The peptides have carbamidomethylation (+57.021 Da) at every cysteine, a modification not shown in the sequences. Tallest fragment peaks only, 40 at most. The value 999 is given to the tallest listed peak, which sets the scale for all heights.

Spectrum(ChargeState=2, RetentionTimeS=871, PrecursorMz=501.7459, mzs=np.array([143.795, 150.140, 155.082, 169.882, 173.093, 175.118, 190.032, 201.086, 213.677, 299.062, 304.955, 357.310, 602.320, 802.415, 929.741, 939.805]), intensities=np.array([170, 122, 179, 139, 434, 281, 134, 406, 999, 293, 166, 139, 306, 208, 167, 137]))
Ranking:
- AEAEAEVQR [strong, 90%]
PTMs: none; Chemical formula: C40H67N13O17; Matched intensity: 38%; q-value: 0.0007; Protein: Inorganic pyrophosphatase (ppa, P9WI55); Protein positions: 144-152; Protein's organism: Mycobacterium tuberculosis; Precursor neutral mass: 1001.477 Da
Identified fragments:
y1 175.12
y5 602.32
y7 802.42
b2 201.09
a2 173.09

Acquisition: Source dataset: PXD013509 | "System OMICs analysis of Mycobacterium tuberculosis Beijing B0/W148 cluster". Sample organism: Mycobacterium tuberculosis. Conditions of this sample: material: cells; medium: Middlebrook 7H9 with OADC; extract: whole-cell lysate, in-gel trypsin digest. Proteolytic enzyme: trypsin. MS instrument: Q Exactive.